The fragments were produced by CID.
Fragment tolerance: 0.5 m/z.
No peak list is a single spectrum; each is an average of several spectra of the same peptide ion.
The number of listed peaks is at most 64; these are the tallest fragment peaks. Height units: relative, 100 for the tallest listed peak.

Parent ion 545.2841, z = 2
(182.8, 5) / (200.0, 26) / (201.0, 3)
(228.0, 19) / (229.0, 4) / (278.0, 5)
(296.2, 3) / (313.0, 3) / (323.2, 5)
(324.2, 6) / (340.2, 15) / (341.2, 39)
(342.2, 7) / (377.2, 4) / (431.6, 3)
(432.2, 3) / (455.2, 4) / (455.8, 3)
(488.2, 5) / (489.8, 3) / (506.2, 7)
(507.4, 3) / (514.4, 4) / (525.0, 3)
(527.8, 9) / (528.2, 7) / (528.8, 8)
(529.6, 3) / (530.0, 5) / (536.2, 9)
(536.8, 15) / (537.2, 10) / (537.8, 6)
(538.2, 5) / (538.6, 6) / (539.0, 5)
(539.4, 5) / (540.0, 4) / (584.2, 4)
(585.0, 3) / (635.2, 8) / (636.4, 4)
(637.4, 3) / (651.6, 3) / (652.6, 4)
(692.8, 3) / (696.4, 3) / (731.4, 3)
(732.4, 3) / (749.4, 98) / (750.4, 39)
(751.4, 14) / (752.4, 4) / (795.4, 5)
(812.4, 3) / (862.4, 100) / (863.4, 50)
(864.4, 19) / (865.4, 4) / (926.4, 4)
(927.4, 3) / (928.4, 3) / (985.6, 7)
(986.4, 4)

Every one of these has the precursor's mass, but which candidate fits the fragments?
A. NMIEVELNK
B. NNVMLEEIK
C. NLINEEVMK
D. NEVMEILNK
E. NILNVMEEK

Best fit: C

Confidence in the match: 99%
Labelled peaks: 200.0: a2; 228.0: b2; 278.0: y2; 323.2: b3-H2O; 324.2: b3-NH3; 341.2: b3; 377.2: y3; 455.2: b4; 506.2: y4; 507.4: y4 M+1; 536.2: precursor-H2O++; 537.2: precursor-NH3++; 584.2: b5; 635.2: y5; 749.4: y6; 750.4: y6 M+1; 795.4: b7-NH3; 812.4: b7; 862.4: y7; 863.4: y7 M+1; 926.4: b8-NH3; 927.4: b8-NH3 M+1